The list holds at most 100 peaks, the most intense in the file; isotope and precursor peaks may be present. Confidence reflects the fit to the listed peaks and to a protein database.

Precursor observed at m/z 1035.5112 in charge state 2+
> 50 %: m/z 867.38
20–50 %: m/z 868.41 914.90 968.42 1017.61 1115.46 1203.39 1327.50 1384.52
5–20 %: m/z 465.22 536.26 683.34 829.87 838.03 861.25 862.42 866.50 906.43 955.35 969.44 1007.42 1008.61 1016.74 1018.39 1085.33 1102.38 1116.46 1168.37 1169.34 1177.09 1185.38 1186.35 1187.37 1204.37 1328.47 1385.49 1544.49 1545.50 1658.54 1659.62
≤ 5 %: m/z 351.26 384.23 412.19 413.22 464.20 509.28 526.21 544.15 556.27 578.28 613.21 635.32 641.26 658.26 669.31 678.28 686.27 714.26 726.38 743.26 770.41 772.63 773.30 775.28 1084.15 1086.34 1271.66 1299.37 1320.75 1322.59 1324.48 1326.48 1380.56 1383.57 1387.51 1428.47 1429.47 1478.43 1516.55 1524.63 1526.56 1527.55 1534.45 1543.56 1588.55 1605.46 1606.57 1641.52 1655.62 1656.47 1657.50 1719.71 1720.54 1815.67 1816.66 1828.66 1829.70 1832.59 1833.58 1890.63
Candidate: LQGINC(cam)GPDFTPSFANLGR(+6) (prob. 0.99)
PTMs: carbamidomethylation on C6 and a heavy SILAC label on R19 | Molecular formula: C84[13C]6H138N26O28S | Calculated monoisotopic mass: 2069.0096 Da | Error: -0.8 ppm | Intensity explained: 72% | Bonds covered: 13 of 18 | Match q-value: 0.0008 | Protein: Eukaryotic translation initiation factor 4 gamma 1 (EIF4G1, Q04637) | Residues: 657-675
Interpreted peaks:
465.22: y4+
509.28: b5-NH3+
526.21: b5+
536.26: y5+
669.31: b6-NH3+
683.34: y6+
686.27: b6+
743.26: b7+
770.41: y7+
829.87: y15++
867.38: y8+
868.41: y8+ isotope
914.90: y17++
955.35: b9+
968.42: y9+
969.44: y9+ isotope
1085.33: b10-NH3+
1086.34: b10-NH3+ isotope
1102.38: b10+
1115.46: y10+
1116.46: y10+ isotope
1185.38: b11-H2O+
1186.35: b11-NH3+
1187.37: b11-NH3+ isotope
1203.39: b11+
1204.37: b11+ isotope
1327.50: y12+
1328.47: y12+ isotope
1384.52: y13+
1385.49: y13+ isotope
1387.51: b13+
1516.55: b14-H2O+
1526.56: y14-H2O+
1527.55: y14-NH3+
1534.45: b14+
1544.49: y14+
1545.50: y14+ isotope
1641.52: y15-NH3+
1658.54: y15+
1659.62: y15+ isotope
1828.66: y17+
1829.70: y17+ isotope
1832.59: b17+
1833.58: b17+ isotope

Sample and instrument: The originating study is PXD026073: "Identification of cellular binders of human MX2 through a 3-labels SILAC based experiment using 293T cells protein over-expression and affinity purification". Sample origin: Homo sapiens. Sample details: strain: 293T; material: cell lysate; extract: streptavidin affinity purification. Enzyme: trypsin. The spectra were recorded on LTQ Orbitrap Velos. Fragment tolerance: 0.5 m/z.